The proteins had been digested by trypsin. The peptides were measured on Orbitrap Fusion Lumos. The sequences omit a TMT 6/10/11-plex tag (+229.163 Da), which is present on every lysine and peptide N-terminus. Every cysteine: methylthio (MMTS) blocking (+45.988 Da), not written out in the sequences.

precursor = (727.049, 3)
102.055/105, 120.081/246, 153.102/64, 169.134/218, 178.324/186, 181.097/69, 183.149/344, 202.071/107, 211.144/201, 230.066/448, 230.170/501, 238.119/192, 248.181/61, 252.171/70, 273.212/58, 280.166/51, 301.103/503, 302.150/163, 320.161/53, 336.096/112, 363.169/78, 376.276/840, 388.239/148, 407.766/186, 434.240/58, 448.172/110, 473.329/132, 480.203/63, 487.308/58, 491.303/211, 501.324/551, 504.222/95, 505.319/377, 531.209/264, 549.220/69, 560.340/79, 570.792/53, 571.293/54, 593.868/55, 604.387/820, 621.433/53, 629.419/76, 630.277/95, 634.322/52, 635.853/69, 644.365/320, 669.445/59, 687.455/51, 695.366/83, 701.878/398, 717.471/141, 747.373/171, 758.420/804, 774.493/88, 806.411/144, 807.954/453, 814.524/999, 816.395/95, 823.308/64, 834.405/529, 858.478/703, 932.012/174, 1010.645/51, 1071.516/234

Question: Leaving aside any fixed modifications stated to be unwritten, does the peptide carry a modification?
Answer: Yes (phosphorylation on T9).

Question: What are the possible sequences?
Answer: GTIPCSPGT(ph)PVPIVEK
Estimated probability: 0.95

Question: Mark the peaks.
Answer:
mz,ion
102.055,imm E
230.170,whole tag
336.096,internal PGT(ph)
376.276,y1
388.239,b2
407.766,y5++
473.329,a3
487.308,y2-H2O
501.324,b3
505.319,y2
604.387,y3
717.471,y4
747.373,b5
806.411,a6
814.524,y5
816.395,b6-H2O
834.405,b6
1010.645,y7
1071.516,b9-H3PO4

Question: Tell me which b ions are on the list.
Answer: b2, b3, b5 and b6.